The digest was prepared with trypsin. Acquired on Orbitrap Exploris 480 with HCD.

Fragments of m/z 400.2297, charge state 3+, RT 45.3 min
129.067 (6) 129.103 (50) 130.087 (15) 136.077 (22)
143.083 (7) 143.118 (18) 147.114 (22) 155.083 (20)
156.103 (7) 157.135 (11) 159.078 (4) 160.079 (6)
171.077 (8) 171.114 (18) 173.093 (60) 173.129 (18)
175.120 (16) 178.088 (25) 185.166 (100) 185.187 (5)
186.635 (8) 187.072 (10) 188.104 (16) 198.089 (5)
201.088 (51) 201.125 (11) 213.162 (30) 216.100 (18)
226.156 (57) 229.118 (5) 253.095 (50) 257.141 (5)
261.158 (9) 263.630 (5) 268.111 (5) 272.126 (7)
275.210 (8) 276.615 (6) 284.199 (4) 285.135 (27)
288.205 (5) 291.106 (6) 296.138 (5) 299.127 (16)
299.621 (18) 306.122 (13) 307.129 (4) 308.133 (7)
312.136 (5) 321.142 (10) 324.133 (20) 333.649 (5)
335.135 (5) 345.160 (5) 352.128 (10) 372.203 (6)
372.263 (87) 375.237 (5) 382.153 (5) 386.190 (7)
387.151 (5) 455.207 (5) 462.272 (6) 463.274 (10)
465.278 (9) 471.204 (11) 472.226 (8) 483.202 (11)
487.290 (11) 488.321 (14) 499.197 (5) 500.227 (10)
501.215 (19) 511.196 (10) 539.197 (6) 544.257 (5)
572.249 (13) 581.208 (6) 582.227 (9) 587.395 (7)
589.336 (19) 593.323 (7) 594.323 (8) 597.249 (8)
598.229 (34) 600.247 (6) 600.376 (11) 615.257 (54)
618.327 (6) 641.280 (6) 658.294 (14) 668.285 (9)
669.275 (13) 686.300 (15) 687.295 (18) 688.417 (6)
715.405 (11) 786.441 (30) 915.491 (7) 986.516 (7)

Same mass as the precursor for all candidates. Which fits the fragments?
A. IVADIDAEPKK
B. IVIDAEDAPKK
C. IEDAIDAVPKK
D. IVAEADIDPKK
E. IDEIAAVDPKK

D
Matched b and y ions per candidate: 8 for A, 6 for B, 4 for C, 12 for D and 6 for E.

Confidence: 99%
Fragment matches: 185.166 a_2, 372.263 y_3, 129.103 y_1-H2O, 786.441 y_7, 213.162 b_2, 147.114 y_1, 130.087 y_1-NH3, 715.405 y_6, 487.290 y_4, 600.376 y_5, 186.635 y_3++, 275.210 y_2, 915.491 y_8, 272.126 int(AEA), 986.516 y_9, 387.151 int(AEAD), 284.199 b_3